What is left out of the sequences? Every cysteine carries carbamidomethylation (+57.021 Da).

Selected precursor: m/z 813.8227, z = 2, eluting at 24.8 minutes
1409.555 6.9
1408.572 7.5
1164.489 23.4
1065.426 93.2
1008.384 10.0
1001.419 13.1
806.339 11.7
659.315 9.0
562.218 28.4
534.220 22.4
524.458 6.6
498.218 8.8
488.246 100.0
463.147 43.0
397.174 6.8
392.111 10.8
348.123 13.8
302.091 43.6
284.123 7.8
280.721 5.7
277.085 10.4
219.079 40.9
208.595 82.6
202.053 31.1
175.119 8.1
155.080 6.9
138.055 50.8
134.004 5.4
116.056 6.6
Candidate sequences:
  AM[Oxidation]EDVGSDM[Oxidation]GNPSER, probability 99%
Modified residues: oxidation on M2 and oxidation on M9 | Molecular formula: C61H99N19O29S2 | Monoisotopic mass: 1625.6298 Da | Precursor error: +0.7 ppm | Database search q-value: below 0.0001 | Taxon: Arabidopsis thaliana | Measured neutral mass: 1625.631 Da
Annotated peaks: 155.08 b2-CH4SO+, 175.12 y1+, 219.08 b2+, 277.09 int. M[Oxidation]E, 284.12 b3-CH4SO+, 348.12 b3+, 392.11 int. M[Oxidation]ED, 463.15 b4+, 488.25 y4+, 498.22 b5-CH4SO+, 534.22 a5+, 562.22 b5+, 659.32 y6+, 806.34 y7+, 1065.43 y10+, 1164.49 y11+, 1408.57 y13+

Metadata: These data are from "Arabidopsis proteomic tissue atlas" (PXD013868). The sample comes from Arabidopsis thaliana. The sample: strain: Columbia-0; genotype: wild type. Protein digestion was performed with trypsin. Peptides were fragmented with HCD and the spectra were recorded on Q Exactive HF.